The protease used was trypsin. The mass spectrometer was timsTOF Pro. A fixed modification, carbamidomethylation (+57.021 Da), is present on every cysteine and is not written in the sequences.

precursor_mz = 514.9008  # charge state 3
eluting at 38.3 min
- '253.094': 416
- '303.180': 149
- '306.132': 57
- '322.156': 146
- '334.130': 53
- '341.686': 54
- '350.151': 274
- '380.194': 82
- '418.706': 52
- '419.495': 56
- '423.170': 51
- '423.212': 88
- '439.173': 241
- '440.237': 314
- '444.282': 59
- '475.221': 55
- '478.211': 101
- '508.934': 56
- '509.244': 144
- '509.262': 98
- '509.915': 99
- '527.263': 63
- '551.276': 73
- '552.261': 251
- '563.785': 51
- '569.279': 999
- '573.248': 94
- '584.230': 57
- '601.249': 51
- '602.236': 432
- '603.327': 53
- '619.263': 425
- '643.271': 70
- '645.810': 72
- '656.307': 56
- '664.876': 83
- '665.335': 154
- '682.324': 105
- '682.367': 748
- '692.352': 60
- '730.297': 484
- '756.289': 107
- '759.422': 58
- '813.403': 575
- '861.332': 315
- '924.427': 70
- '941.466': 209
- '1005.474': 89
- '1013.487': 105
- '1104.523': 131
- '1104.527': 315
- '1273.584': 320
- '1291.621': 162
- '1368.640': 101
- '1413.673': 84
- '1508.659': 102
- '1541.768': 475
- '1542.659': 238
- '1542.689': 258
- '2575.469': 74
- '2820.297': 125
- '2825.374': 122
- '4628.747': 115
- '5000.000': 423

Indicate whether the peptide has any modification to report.
No, none.

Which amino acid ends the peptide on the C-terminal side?
R, arginine.

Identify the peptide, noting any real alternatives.
DHWYQMLEHQR
Probability: 0.99
Not ruled out: none in contention

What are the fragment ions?
- 569.279: y4
- 682.367: y5
- 813.403: y6
- 730.297: b5
- 602.236: b4
- 253.094: b2
- 1273.584: y9-NH3
- 861.332: b6
- 1104.527: y8
- 440.237: y3
- 350.151: int(WY)
- 1542.689: precursor
- 552.261: y4-NH3
- 439.173: b3
- 941.466: y7
- 665.335: y5-NH3
- 303.180: y2
- 322.156: int(WY-CO)
- 478.211: int(WYQ)
- 423.212: y3-NH3
- 380.194: int(LEH)
- 551.276: y4-H2O
- 645.810: y9++
- 924.427: y7-NH3
- 584.230: b4-H2O
- 341.686: y5++
- 423.170: int(YQM)

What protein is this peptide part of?
C2 domain-containing protein (BJG266_LOCUS10874, A0A814A966, Adineta steineri), residues 515 to 525 (not unique: other genes encoding it, 4).